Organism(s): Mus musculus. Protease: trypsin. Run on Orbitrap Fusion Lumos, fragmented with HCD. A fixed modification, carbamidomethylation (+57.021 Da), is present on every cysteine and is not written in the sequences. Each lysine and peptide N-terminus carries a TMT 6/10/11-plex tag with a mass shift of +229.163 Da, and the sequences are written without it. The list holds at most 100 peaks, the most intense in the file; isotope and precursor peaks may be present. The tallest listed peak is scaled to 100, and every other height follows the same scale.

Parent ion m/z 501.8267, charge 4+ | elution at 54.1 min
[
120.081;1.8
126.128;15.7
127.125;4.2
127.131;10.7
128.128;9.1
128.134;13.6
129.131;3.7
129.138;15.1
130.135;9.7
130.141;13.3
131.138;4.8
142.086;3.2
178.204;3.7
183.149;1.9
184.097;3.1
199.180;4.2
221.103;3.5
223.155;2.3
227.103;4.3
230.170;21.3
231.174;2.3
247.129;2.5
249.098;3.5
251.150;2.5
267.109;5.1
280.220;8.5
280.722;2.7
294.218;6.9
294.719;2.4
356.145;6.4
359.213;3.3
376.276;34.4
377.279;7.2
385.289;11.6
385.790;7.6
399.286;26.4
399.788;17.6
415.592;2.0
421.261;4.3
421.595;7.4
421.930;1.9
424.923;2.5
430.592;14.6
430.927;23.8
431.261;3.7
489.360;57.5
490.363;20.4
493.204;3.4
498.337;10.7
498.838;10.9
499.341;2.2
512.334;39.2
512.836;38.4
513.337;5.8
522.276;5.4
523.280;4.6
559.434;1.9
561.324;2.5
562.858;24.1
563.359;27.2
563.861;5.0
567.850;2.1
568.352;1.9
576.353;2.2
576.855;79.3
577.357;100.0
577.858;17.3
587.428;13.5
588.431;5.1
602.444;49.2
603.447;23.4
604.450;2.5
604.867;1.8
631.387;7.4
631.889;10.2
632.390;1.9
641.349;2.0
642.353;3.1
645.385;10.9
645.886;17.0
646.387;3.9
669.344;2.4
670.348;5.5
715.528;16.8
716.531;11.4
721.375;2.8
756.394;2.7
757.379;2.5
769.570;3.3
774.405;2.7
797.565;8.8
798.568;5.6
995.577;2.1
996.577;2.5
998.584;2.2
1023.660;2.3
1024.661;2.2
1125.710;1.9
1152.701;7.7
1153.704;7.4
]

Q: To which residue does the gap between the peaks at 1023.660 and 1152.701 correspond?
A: It works out to 129.041, which fits glutamate (E) (residue mass 129.043).

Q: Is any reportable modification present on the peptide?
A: No.

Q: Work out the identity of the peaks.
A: 376.276 -> y1 +K, 489.360 -> y2 +L, 602.444 -> y3 +I, 715.528 -> y4 +L, 587.428 -> b1 +K, 294.218 -> b1 2+, 797.565 -> b3 +PI, 399.286 -> b3 2+, 1023.660 -> b5 +PE, 512.334 -> b5 2+, 1152.701 -> b6 +E, 576.855 -> b6 2+, 645.385 -> b7 2+ +H, 430.592 -> b7 3+, 567.850 -> b6-H2O 2+, 559.434 -> a1, 769.570 -> a3, 223.155 -> int HL-CO, 227.103 -> int PE, 249.098 -> int EH-H2O, 251.150 -> int HL, 267.109 -> int EH, 356.145 -> int PEE, 493.204 -> int PEEH, 230.170 -> cleaved tag, 126.128 -> reporter ion, 127.125 -> reporter ion, 127.131 -> reporter ion, 128.128 -> reporter ion, 128.134 -> reporter ion, 129.131 -> reporter ion, 129.138 -> reporter ion, 130.135 -> reporter ion, 130.141 -> reporter ion, 131.138 -> reporter ion, 231.174 -> cleaved tag iso1, 294.719 -> b1 2+ iso1, 377.279 -> y1 iso1, 399.788 -> b3 2+ iso1, 490.363 -> y2 iso1, 512.836 -> b5 2+ iso1, 513.337 -> b5 2+ iso2, 568.352 -> b6-H2O 2+ iso1, 577.357 -> b6 2+ iso1, 577.858 -> b6 2+ iso2, 588.431 -> b1 iso1, 603.447 -> y3 iso1, 604.450 -> y3 iso2, 645.886 -> b7 2+ iso1, 646.387 -> b7 2+ iso2, 716.531 -> y4 iso1, 798.568 -> b3 iso1, 1024.661 -> b5 iso1, 1153.704 -> b6 iso1

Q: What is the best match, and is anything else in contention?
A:
* KPIPEEHLILK [0.99]

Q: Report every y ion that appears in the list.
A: y1, y2, y3 and y4.

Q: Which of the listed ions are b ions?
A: b1, b3, b5, b6 and b7.

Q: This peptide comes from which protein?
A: Protein transport protein Sec31A (Sec31a, Q3UPL0), residues 1120 to 1130.